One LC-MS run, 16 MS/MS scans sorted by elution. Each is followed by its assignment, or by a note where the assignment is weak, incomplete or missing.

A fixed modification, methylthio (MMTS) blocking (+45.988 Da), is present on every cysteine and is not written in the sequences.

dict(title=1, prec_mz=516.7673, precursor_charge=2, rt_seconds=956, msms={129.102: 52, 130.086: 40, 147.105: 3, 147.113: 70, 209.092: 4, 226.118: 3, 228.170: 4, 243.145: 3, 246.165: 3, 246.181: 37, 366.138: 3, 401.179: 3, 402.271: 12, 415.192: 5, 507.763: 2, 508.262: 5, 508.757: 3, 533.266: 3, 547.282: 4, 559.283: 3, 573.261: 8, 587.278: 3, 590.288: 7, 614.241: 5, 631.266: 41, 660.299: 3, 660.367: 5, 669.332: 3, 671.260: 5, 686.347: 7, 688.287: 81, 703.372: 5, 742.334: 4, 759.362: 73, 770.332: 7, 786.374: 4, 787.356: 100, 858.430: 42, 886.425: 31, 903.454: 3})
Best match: unidentified

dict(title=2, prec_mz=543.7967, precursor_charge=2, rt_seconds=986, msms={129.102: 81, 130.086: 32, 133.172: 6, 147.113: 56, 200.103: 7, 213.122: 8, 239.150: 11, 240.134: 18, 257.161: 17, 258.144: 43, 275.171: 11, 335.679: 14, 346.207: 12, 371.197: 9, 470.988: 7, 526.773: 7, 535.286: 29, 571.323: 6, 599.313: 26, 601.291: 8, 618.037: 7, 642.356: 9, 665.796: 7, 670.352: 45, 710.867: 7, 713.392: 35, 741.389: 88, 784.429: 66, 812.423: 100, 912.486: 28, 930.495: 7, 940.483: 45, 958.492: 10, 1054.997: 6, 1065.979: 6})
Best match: RIAEEAAAQK - strong
Explained intensity: 87%; Backbone bonds with an ion: 6 of 9; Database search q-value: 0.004
Marked peaks: y1 +K at 147.11, y2 +Q at 275.17, y3 +A at 346.21, y9 at 930.50, b5 at 599.31, b6 +A at 670.35, b6^2+ at 335.68, b7 +A at 741.39, b7^2+ at 371.20, b8 +A at 812.42, b9 +Q at 940.48, y1-H2O at 129.10, y1-NH3 at 130.09, y2-H2O at 257.16, y2-NH3 at 258.14, a6 at 642.36, a7 at 713.39, a8 at 784.43, a9 at 912.49, prec-NH3^2+ at 535.29, internal-AQ at 200.10

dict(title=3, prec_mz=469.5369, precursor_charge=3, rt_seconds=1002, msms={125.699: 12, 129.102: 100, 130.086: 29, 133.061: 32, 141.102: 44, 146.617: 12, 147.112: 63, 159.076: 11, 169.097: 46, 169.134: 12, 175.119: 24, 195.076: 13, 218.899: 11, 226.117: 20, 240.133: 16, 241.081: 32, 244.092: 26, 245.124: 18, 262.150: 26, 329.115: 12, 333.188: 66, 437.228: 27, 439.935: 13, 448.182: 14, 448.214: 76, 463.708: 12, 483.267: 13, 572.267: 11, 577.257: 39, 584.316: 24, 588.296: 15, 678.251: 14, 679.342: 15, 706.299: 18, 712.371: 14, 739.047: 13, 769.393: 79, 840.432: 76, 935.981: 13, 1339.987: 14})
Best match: DQKAEEEEDASR - very strong
Explained intensity: 27%; Backbone bonds with an ion: 8 of 11; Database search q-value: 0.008
Marked peaks: y1 +R at 175.12, y2 +S at 262.15, y3 +A at 333.19, y4 +D at 448.21, y5 +E at 577.26, y6 +E at 706.30, b2 +DQ at 244.09, b5 +KAE at 572.27, y2-NH3 at 245.12

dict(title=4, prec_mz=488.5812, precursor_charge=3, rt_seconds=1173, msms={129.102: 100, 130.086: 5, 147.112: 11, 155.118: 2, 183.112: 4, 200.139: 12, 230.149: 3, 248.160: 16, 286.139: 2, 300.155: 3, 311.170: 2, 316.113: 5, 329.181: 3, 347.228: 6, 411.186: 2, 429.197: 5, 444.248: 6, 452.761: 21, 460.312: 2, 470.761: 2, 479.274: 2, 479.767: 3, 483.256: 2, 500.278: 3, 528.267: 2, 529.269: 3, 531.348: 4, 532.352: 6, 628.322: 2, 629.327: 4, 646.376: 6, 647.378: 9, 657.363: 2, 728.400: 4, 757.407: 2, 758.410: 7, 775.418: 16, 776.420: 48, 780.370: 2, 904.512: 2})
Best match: KLSGNPSSSGVSSEK - weak
Marked peaks: y1 +K at 147.11, y8 at 780.37, b5 at 500.28, y1-H2O at 129.10, y1-NH3 at 130.09, b5-NH3 at 483.26
Likely also present: AKEDALVTK [z=2] - b2 at 200.14, y2 at 248.16, b3 at 329.18, y3 at 347.23, y4 at 460.31, y5 at 531.35, y6 at 646.38, y7 at 775.42

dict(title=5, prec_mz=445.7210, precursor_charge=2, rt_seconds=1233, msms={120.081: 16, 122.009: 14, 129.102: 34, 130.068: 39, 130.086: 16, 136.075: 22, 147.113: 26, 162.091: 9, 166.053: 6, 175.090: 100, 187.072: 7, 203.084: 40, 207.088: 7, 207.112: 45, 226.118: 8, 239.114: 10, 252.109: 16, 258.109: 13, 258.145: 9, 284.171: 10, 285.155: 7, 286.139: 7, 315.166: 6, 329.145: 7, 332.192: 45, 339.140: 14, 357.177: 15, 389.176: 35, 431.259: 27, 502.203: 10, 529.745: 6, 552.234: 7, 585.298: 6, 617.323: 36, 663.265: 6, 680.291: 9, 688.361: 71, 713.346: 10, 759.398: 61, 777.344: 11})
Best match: MAAGEVGQK - very strong
Explained intensity: 62%; Backbone bonds with an ion: 6 of 8; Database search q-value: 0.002
Marked peaks: y1 +K at 147.11, y3 +GQ at 332.19, y4 +V at 431.26, y6 +GE at 617.32, y7 +A at 688.36, y8 +A at 759.40, b2 +MA at 203.08, y1-H2O at 129.10, y1-NH3 at 130.09, y2-NH3 at 258.15, y3-NH3 at 315.17, a2 at 175.09, internal-GE at 187.07, internal-AGE at 258.11, internal-VGQ at 285.16, internal-GEV at 286.14, internal-AAGE at 329.15, internal-AGEV at 357.18

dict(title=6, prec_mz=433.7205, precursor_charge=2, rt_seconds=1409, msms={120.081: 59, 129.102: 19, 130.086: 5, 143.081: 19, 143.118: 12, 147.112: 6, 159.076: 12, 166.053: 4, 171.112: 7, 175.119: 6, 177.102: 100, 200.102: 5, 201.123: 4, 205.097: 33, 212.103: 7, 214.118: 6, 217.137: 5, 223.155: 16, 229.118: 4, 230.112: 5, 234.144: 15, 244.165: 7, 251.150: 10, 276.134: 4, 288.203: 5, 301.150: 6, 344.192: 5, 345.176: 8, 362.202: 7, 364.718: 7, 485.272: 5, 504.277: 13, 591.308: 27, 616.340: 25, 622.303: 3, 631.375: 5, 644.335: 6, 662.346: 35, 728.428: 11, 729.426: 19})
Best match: GFASAAQSK - strong
Explained intensity: 71%; Backbone bonds with an ion: 6 of 8; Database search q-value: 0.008
Marked peaks: y1 +K at 147.11, y2 +S at 234.14, y3 +Q at 362.20, y5 +AA at 504.28, y6 +S at 591.31, y7 +A at 662.35, b2 +GF at 205.10, b3 +A at 276.13, y1-H2O at 129.10, y1-NH3 at 130.09, y3-H2O at 344.19, y3-NH3 at 345.18, y7-H2O at 644.34, a2 at 177.10, internal-AA at 143.08, internal-AS at 159.08, internal-AQ at 200.10, internal-ASA-H2O at 212.10, internal-ASA at 230.11, internal-ASAA at 301.15, imm. F at 120.08

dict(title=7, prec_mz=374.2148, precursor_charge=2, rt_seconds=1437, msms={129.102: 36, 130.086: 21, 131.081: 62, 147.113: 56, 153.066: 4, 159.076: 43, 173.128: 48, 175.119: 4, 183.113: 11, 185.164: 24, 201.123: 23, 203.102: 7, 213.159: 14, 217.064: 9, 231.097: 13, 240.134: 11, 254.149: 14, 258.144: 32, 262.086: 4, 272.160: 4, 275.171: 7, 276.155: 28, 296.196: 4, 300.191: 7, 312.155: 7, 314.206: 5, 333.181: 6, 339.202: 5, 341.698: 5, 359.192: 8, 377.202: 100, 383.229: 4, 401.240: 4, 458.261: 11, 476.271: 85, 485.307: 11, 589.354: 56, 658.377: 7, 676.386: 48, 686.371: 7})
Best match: ASLVTEK - very strong
Explained intensity: 90%; Backbone bonds with an ion: 6 of 6; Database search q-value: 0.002
Marked peaks: y1 +K at 147.11, y2 +E at 276.16, y3 +T at 377.20, y4 +V at 476.27, y5 +L at 589.35, y6 +S at 676.39, b2 +AS at 159.08, b3 +L at 272.16, y1-H2O at 129.10, y1-NH3 at 130.09, y2-H2O at 258.14, y3-H2O at 359.19, y4-H2O at 458.26, y6-H2O at 658.38, b3-H2O at 254.15, a2 at 131.08, internal-SL-CO at 173.13, internal-SL-H2O at 183.11, internal-LV-CO at 185.16, internal-SL at 201.12, internal-TE-CO at 203.10, internal-LV at 213.16, internal-TE at 231.10, internal-LVT-H2O at 296.20, internal-SLV at 300.19, internal-LVT at 314.21, internal-SLVT at 401.24

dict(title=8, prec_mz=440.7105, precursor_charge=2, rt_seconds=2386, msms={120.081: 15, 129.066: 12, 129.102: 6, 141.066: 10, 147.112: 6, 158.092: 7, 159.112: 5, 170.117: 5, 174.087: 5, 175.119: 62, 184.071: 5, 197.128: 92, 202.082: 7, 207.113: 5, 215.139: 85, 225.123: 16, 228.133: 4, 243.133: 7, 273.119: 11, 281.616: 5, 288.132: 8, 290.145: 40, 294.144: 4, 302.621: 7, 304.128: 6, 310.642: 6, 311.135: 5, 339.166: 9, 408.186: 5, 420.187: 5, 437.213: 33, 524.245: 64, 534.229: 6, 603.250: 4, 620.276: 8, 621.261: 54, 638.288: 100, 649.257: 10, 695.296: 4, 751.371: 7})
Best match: ELNSFDR - very strong
Explained intensity: 74%; Backbone bonds with an ion: 6 of 6; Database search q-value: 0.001; Species: Marchantia polymorpha
Marked peaks: y1 +R at 175.12, y2 +D at 290.15, y3 +F at 437.21, y4 +S at 524.25, y5 +N at 638.29, y6 +L at 751.37, b2 +EL at 243.13, y1-NH3 at 158.09, y2-NH3 at 273.12, y3-NH3 at 420.19, y5-H2O at 620.28, y5-NH3 at 621.26, y5-H2O^2+ at 310.64, y5-NH3^2+ at 311.14, b2-H2O at 225.12, b3-H2O at 339.17, a2 at 215.14, internal-NS-CO at 174.09, internal-NS-H2O at 184.07, internal-NS at 202.08, internal-LN at 228.13, imm. F at 120.08

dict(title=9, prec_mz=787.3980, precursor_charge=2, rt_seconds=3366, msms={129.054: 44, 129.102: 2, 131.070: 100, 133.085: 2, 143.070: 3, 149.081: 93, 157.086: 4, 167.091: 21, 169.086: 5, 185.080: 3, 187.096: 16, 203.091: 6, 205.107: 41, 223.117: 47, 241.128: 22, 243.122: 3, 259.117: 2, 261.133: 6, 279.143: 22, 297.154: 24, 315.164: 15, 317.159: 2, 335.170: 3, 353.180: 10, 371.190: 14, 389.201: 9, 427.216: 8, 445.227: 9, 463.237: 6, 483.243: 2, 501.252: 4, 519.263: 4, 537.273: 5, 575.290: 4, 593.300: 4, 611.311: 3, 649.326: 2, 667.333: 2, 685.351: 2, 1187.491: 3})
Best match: unidentified

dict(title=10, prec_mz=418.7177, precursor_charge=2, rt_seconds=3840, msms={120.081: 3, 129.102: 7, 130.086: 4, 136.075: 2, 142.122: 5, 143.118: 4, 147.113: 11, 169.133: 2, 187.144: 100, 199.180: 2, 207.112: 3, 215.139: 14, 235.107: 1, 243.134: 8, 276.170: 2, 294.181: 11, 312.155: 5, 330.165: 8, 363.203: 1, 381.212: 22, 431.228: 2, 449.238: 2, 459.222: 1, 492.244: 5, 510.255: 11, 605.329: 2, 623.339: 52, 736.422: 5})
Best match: no peptide assigned

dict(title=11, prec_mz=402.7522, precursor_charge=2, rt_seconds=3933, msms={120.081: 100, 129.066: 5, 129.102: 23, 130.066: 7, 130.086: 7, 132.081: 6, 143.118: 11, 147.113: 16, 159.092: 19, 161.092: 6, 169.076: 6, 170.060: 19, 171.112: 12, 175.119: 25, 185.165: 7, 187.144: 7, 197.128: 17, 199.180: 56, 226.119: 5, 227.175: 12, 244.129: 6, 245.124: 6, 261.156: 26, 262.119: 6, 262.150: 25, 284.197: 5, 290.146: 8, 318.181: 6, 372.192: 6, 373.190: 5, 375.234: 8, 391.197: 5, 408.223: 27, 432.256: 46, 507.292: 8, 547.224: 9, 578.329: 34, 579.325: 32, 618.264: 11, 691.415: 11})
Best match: LLAVFNK - very strong
Explained intensity: 57%; Backbone bonds with an ion: 6 of 6; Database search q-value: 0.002
Marked peaks: y1 +K at 147.11, y2 +N at 261.16, y3 +F at 408.22, y4 +V at 507.29, y5 +A at 578.33, y6 +L at 691.42, b2 +LL at 227.18, y1-H2O at 129.10, y1-NH3 at 130.09, y2-NH3 at 244.13, y3-NH3 at 391.20, a2 at 199.18, internal-AV-CO at 143.12, internal-AV at 171.11, internal-FN at 262.12, internal-LAV at 284.20, internal-AVF at 318.18, imm. F at 120.08

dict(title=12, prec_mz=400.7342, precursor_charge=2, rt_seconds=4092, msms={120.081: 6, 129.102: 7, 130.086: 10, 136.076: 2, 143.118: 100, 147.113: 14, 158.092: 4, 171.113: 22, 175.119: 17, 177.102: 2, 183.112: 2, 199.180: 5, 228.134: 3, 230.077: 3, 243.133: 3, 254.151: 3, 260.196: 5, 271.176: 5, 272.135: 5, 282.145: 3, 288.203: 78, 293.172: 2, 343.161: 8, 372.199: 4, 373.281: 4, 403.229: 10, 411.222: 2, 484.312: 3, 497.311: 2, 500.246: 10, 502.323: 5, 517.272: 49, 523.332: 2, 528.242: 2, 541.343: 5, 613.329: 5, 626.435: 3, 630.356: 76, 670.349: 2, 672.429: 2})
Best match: GLLNDLR - strong
Explained intensity: 79%; Backbone bonds with an ion: 5 of 6; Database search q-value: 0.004; Species: Marchantia polymorpha
Marked peaks: y1 +R at 175.12, y2 +L at 288.20, y3 +D at 403.23, y4 +N at 517.27, y5 +L at 630.36, b2 +GL at 171.11, y1-NH3 at 158.09, y2-NH3 at 271.18, y4-NH3 at 500.25, y5-NH3 at 613.33, a2 at 143.12, internal-LN at 228.13, internal-ND at 230.08, internal-LND at 343.16

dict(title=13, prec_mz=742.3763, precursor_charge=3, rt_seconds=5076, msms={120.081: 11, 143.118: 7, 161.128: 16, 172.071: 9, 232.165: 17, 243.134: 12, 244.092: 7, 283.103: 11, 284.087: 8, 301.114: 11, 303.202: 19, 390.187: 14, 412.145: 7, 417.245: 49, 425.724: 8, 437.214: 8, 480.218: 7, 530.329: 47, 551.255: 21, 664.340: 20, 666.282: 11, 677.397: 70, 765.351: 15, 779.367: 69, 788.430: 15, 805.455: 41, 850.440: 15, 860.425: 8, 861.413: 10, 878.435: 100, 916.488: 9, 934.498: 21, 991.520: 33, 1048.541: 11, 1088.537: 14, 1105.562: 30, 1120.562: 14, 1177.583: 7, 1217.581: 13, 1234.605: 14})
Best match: QDHVDAVLGLM(ox)DRLGHPAHK - moderate
Marked peaks: y10 at 1177.58, y18^2+ at 991.52, b2 +QD at 244.09, b4 +HV at 480.22, b6 +DA at 666.28, b7 +V at 765.35, b8 +L at 878.44, b10 +GL at 1048.54, b8-H2O at 860.43, b8-NH3 at 861.41, a8 at 850.44

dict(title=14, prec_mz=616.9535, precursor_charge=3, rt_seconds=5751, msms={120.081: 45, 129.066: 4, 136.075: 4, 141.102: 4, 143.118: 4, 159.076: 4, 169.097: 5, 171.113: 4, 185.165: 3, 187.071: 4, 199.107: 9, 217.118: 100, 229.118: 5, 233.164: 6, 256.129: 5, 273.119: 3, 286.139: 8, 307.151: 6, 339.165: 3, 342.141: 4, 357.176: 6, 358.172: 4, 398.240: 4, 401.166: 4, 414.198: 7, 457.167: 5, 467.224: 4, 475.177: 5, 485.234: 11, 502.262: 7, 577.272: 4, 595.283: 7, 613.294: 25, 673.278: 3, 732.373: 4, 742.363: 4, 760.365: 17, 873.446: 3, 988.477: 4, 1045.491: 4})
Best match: no reliable match

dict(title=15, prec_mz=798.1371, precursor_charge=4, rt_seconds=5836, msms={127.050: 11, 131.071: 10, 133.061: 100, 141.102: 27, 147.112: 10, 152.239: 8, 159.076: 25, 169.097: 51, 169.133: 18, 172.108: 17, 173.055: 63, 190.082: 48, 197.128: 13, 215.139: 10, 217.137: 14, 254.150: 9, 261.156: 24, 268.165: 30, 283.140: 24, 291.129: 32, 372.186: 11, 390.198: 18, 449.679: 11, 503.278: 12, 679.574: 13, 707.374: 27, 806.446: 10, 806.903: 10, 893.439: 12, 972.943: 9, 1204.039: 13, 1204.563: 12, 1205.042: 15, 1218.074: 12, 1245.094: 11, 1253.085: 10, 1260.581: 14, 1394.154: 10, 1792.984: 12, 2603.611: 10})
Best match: no peptide assigned

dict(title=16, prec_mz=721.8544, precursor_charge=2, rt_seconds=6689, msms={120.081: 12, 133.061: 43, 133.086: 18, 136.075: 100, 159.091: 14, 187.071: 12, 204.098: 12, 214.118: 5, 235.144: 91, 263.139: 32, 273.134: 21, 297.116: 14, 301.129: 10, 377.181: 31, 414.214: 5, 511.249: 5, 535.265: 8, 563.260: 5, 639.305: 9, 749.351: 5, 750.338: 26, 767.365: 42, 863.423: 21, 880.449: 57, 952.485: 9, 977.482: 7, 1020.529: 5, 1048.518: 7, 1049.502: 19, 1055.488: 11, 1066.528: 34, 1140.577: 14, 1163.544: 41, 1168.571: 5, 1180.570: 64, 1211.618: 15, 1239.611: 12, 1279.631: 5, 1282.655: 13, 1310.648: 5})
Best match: unknown

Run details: The sample analysed here came from Marchantia polymorpha. The proteins were cleaved with trypsin. Fragment spectra were generated by HCD and measured on Orbitrap Exploris 480.